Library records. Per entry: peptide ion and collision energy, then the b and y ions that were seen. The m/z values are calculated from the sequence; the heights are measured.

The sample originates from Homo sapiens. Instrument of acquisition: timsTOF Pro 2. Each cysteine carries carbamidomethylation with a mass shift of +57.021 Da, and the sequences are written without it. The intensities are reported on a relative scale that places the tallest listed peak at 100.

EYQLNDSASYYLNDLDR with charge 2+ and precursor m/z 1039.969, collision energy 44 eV
290.146	30 [y(2)]
421.172	86 [b(3)]
534.256	91 [b(4)]
745.384	15 [y(6)]
908.447	14 [y(7)]
1158.543	55 [y(9)]
1316.612	70 [y(11)]
1431.639	32 [y(12)]
1545.682	100 [y(13)]
1676.708	15 [b(14)]

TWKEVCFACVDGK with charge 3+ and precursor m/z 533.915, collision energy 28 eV
288.134	63 [b(2)]
319.161	88 [y(3)]
402.689	100 [b(6)++]
418.230	70 [y(4)]
545.272	51 [b(4)]
578.260	37 [y(5)]
644.340	78 [b(5)]
649.297	96 [y(6)]
656.805	78 [y(11)++]
796.366	37 [y(7)]
804.371	34 [b(6)]
956.396	63 [y(8)]
1055.465	37 [y(9)]

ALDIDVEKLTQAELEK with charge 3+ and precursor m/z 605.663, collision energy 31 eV
389.239	56 [y(3)]
413.239	94 [b(4)]
518.282	14 [y(4)]
530.306	27 [y(9)++]
589.319	33 [y(5)]
594.827	51 [y(10)++]
644.361	52 [y(11)++]
701.875	100 [y(12)++]
717.378	38 [y(6)]
758.417	27 [y(13)++]
815.930	43 [y(14)++]
818.425	28 [y(7)]
872.472	30 [y(15)++]
931.509	62 [y(8)]
1059.604	52 [y(9)]

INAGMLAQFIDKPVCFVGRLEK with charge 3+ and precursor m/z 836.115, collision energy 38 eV
299.171	60 [b(3)]
356.193	56 [b(4)]
487.233	72 [b(5)]
554.303	48 [y(9)++]
600.317	85 [b(6)]
602.362	49 [y(5)]
602.829	100 [y(10)++]
666.876	13 [y(11)++]
671.354	12 [b(7)]
701.430	12 [y(6)]
724.390	44 [y(12)++]
780.932	43 [y(13)++]
799.413	82 [b(8)]
854.466	63 [y(14)++]
918.495	60 [y(15)++]
946.482	66 [b(9)]
954.014	83 [y(16)++]
1008.530	59 [y(8)]
1010.556	55 [y(17)++]
1059.553	72 [b(19)++]
1059.566	26 [b(10)]
1076.076	15 [y(18)++]
1104.587	27 [y(19)++]
1107.598	29 [y(9)]
1140.106	87 [y(20)++]
1174.593	57 [b(11)]
1180.616	29 [b(21)++]
1197.127	84 [y(21)++]
1204.651	50 [y(10)]
1302.688	26 [b(12)]
1332.746	29 [y(11)]
1560.857	30 [y(13)]